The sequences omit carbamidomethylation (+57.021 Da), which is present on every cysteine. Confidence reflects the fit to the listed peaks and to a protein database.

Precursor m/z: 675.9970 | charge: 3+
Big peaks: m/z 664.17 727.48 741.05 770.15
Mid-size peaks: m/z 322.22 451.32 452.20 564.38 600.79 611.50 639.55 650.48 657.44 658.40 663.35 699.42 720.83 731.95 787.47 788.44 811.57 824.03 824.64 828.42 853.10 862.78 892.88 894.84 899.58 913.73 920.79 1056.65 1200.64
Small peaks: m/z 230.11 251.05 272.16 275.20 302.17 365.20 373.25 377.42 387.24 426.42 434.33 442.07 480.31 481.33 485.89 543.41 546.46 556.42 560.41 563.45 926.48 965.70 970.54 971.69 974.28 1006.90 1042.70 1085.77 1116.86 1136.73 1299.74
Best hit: ADVDKAVEAADDVYLEFR, probability 99%
Modifications: none
Calculated mass: 2024.9691 Da
Precursor error: +0.0 ppm
Explained intensity: 41%
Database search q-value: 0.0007
From protein: Putative aldehyde dehydrogenase (SAV2122, Q99SD6)
Taxon: Staphylococcus aureus
Precursor neutral mass: 2024.969 Da
Residues whose order the peaks leave open: A1-D2, V3-V7
Annotation:
322.22	y2
373.25	a4
434.33	y3-NH3
451.32	y3
485.89	b10^2
543.41	b11^2
546.46	y4-H2O
564.38	y4
600.79	b12^2
650.48	b13^2
664.17	y11^2
699.42	b7
727.48	y5
731.95	b14^2
788.44	b15^2
828.42	b8
853.10	b16^2
899.58	b9
920.79	y16^2
926.48	b17^2
970.54	b10
971.69	b10+i
1056.65	y8
1200.64	b12
1299.74	b13

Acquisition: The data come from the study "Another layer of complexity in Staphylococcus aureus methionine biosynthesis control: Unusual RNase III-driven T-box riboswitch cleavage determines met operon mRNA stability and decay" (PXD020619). The material is from Staphylococcus aureus subsp. aureus str. Newman. Sample conditions: strain: Newman; material: cells; medium: chemically defined medium without methionine; treatment: methionine addition after methionine deprivation; dose: 10 mM methionine. Cleaved with trypsin. MS2 resolution: low (0.5 m/z tolerance).